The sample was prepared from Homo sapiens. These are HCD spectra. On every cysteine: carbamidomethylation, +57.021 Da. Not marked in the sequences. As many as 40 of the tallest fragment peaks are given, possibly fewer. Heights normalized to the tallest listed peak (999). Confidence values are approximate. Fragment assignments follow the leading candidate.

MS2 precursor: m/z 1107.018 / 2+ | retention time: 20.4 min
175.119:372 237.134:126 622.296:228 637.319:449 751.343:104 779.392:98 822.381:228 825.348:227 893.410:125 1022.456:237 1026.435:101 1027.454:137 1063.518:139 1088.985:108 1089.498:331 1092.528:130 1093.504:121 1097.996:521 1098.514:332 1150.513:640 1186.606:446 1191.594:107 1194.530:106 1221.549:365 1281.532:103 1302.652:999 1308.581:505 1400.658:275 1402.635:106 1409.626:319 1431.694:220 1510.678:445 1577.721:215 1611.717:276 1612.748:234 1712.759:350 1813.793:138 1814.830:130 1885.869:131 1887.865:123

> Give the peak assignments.
m/z 175.119: y1 +R
m/z 622.296: y5
m/z 751.343: y6 +E
m/z 822.381: y7 +A
m/z 893.410: y8 +A
m/z 1022.456: y9 +E
m/z 1093.504: y10 +A
m/z 1150.513: y11 +G
m/z 1221.549: y12 +A
m/z 1308.581: y13 +S
m/z 1409.626: y14 +T
m/z 1510.678: y15 +T
m/z 1611.717: y16 +T
m/z 1712.759: y17 +T
m/z 1813.793: y18 +T
m/z 1063.518: b11
m/z 1191.594: b13 +GA
m/z 1097.996: p-H2O 2+
m/z 1098.514: p-NH3 2+

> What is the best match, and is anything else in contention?
KAEATTTTTSAGAEAAEGQFDR 0.99